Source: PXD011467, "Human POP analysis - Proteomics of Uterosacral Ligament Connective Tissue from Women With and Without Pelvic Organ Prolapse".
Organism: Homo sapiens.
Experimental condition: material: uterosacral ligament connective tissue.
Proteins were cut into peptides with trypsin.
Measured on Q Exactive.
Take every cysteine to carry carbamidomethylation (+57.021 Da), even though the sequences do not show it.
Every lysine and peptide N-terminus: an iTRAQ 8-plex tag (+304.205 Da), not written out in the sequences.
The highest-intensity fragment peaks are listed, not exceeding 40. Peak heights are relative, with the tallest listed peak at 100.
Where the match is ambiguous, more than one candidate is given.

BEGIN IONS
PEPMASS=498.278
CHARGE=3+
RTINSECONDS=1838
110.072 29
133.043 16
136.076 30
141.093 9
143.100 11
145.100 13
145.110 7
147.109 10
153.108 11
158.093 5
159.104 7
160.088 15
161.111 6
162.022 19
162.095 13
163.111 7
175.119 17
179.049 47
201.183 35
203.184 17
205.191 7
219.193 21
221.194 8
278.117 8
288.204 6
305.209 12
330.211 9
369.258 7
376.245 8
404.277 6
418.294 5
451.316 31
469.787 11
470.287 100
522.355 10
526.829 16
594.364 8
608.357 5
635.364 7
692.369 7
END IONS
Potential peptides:
#1 KSDIYVC [98%]
Mods: only the fixed ones; Elemental formula: C52[13C]14H109N15[15N]2O19S; Theoretical neutral mass: 1491.8217 Da; Share of listed intensity explained: 39%; Neutral mass: 1491.812 Da; Peptide ends: one end was not made by the enzyme
Peak assignments: y1 at 179.049, y2 at 278.117, b1²⁺ at 369.258, b3²⁺ at 470.287, b4²⁺ at 526.829, b5²⁺ at 608.357, imm. C(cam) at 133.043, imm. Y at 136.076, cleaved tag at 305.209